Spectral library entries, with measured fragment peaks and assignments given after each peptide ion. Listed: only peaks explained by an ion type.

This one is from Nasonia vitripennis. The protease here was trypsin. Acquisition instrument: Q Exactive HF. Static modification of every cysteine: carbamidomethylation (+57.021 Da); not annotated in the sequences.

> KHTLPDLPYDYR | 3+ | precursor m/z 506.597
110.071	79	imm H
136.075	91	imm Y
175.119	68	y1
338.182	100	y2
346.689	35	b6²⁺
357.167	74	y5²⁺
453.207	23	y3
616.270	46	y4
692.373	37	b6
713.323	95	y5
805.453	20	b7
Probability correct: 0.99